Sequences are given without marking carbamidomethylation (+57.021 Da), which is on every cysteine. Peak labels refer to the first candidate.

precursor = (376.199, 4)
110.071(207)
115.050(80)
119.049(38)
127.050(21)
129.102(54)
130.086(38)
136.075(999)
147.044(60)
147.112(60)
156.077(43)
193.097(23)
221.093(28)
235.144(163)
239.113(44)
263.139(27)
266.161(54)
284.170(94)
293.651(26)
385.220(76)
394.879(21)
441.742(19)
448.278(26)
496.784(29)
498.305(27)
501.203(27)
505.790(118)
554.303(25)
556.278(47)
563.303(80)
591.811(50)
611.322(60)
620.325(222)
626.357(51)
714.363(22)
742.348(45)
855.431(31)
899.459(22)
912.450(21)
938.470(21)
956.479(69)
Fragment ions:
immonium H: 110.071
int. GG: 115.050
y1-18: 129.102
y1-17: 130.086
immonium Y: 136.075
y1: 147.112
int. YG-28: 193.097
int. YG: 221.093
a2: 235.144
int. TH: 239.113
b2: 263.139
y2-18: 266.161
y2: 284.170
y3: 385.220
y11^3: 394.879
y8^2: 448.278
y9-18^2: 496.784
y4: 498.305
y9^2: 505.790
y10-18^2: 554.303
y10^2: 563.303
y11^2: 591.811
y12-18^2: 611.322
y12^2: 620.325
y6: 626.357
Leading candidate: VYGGDDRIGALTHK (99%)
Theoretical neutral mass: 1500.7685 Da; Intensity explained: 84%; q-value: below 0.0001; Residues the ladder does not order: V1-Y2, R7-I8, G9-A10

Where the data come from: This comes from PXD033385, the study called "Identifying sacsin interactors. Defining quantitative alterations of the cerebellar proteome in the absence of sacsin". The study's record names Homo sapiens and Mus musculus. The proteins had been digested by trypsin. Ions fragmented via HCD.